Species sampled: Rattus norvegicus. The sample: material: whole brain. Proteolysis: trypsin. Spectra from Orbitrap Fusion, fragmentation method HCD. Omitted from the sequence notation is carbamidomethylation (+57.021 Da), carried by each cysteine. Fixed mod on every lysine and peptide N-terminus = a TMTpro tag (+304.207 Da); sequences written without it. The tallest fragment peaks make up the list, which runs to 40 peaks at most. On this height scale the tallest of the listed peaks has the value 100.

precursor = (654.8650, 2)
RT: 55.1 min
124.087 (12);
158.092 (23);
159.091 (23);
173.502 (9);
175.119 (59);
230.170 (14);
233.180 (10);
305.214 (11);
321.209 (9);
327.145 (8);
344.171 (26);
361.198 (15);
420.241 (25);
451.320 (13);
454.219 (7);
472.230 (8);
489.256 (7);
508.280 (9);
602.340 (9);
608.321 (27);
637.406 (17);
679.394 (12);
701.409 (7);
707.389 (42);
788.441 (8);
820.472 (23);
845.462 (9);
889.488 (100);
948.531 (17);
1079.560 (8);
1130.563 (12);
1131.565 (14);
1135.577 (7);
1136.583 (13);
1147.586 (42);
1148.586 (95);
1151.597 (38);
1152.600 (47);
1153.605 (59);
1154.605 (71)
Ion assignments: 175.119 y1 | 361.198 y2 | 489.256 y3 | 602.340 y4 | 701.409 y5 | 788.441 y6 | 889.488 y7 | 420.241 b1 | 608.321 b3 | 707.389 b4 | 820.472 b5 | 948.531 b6 | 158.092 y1-NH3 | 344.171 y2-NH3 | 472.230 y3-NH3 | 679.394 a4 | 159.091 imm. W | 305.214 intact tag
Suggested sequence: DTSVLQWR
Certainty: 99%
Mods: only the fixed ones | Mass error: -0.3 ppm | Matched intensity: 46% | Cleavages seen: 7 of 7 | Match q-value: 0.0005